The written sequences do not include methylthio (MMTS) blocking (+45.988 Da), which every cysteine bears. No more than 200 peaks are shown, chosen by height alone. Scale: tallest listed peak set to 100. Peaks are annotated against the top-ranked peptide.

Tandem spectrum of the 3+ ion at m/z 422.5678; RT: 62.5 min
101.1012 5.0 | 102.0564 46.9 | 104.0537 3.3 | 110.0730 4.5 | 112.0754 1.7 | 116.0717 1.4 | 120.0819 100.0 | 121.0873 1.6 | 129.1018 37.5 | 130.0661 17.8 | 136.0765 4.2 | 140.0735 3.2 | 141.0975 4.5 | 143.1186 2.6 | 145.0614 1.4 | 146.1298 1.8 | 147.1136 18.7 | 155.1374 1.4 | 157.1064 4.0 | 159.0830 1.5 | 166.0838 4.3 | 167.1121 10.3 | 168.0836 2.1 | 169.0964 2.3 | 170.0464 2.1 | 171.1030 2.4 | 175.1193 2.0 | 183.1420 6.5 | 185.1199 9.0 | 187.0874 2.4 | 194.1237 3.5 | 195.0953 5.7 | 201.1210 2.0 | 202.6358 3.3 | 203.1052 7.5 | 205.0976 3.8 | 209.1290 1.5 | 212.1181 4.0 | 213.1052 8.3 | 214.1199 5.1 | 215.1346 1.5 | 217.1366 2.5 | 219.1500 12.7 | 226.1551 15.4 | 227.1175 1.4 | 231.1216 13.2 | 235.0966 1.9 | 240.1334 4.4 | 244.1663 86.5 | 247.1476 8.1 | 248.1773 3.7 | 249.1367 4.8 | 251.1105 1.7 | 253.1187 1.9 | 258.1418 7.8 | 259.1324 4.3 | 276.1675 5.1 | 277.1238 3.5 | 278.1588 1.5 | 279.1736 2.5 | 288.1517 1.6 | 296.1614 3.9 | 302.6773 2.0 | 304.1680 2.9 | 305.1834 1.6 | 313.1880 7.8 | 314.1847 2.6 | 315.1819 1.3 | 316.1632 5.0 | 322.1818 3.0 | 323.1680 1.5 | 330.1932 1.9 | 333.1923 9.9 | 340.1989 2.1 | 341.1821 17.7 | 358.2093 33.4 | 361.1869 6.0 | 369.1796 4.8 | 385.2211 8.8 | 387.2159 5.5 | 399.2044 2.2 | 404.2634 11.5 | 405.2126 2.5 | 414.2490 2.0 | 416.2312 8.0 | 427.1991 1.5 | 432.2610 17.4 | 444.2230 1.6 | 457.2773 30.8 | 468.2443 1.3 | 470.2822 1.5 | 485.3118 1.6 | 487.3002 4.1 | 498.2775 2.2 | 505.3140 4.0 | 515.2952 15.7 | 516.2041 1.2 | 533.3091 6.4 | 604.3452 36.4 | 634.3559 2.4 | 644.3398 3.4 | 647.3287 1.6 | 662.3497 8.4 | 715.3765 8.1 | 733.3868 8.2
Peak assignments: 147.1136 -> y1, 244.1663 -> y2, 358.2093 -> y3, 457.2773 -> y4, 604.3452 -> y5, 302.6773 -> y5++, 733.3868 -> y6, 276.1675 -> b2, 333.1923 -> b3, 432.2610 -> b4, 533.3091 -> b5, 662.3497 -> b6, 405.2126 -> b7++, 129.1018 -> y1-H2O, 226.1551 -> y2-H2O, 340.1989 -> y3-H2O, 341.1821 -> y3-NH3, 715.3765 -> y6-H2O, 315.1819 -> b3-H2O, 316.1632 -> b3-NH3, 414.2490 -> b4-H2O, 515.2952 -> b5-H2O, 644.3398 -> b6-H2O, 323.1680 -> b6-NH3++, 248.1773 -> a2, 404.2634 -> a4, 505.3140 -> a5, 634.3559 -> a6, 205.0976 -> int. FG, 214.1199 -> int. VN, 304.1680 -> int. FGV, 361.1869 -> int. FVN, 102.0564 -> imm. E, 120.0819 -> imm. F
Top hit: KFGVTEFVNPK
Probability: 0.99
Other possibilities: none in contention
PTMs: none; Matched intensity: 67%; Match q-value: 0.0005; Neutral mass: 1264.682 Da; Residues whose order the peaks leave open: K1-F2

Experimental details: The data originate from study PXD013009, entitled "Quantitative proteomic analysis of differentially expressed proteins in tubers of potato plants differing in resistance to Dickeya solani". The sample is from Solanum tuberosum. Conditions of this sample: material: tuber tissue. Protease used: trypsin. The measurements were made on Q Exactive.